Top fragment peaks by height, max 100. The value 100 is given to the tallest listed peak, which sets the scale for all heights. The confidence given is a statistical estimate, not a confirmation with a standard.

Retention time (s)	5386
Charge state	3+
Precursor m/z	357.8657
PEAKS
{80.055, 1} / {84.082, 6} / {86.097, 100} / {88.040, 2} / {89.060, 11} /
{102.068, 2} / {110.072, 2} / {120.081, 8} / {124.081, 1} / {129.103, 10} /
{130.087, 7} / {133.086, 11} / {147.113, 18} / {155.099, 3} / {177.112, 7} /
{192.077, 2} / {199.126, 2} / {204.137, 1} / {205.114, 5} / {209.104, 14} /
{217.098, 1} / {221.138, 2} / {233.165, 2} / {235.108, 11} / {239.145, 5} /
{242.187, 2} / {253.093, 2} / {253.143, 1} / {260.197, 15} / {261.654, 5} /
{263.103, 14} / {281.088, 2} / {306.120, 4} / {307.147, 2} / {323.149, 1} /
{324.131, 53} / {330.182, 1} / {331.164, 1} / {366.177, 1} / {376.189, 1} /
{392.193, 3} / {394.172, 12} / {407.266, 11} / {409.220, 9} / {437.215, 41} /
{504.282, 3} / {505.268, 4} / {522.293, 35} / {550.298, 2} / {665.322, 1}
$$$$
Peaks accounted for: immonium L/I = 86.097, b3 = 324.131, b4 = 437.215, y4 = 522.293, y1 = 147.113, y2 = 260.197, internal N(+0.98)F = 263.103, b2 = 209.104, y3 = 407.266, internal N(+0.98)F-CO = 235.108, y1-H2O = 129.103, a4 = 409.220, immonium F = 120.081, y1-NH3 = 130.087, immonium K-NH3 = 84.082, y4-NH3 = 505.268, b3-H2O = 306.120, y4-H2O = 504.282, immonium H = 110.072, y2-H2O = 242.187, b5 = 550.298, internal HD = 253.093, immonium D = 88.040, internal HDL = 366.177, b6 = 665.322, internal LN(+0.98)F = 376.189, y3^2 = 204.137
Ranking:
  AHDLLN(+0.98)FIK (0.99)
Mods: deamidation on N6; Formula: C50H78N12O14; Precursor mass error: -0.7 ppm; From protein: 5'-3' exoribonuclease 1 (XRN1, P22147); Protein positions: 1284-1292; Organism: Saccharomyces cerevisiae; Measured neutral mass: 1070.575 Da

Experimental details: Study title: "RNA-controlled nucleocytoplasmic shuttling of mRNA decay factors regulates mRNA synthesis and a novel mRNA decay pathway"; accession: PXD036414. The sample was obtained from Saccharomyces cerevisiae. FLAG-tagged Xrn1 interactome affinity purified from yeast, separated by SDS-PAGE, in-gel trypsin digestion, LC-MS/MS on Q Exactive. The sample: treatment: anti-FLAG pull-down (bait Xrn1-FLAG); extract: SDS-PAGE in-gel tryptic digest. Peptides were produced with trypsin as the protease. Note that the data were acquired on Q Exactive with HCD fragmentation.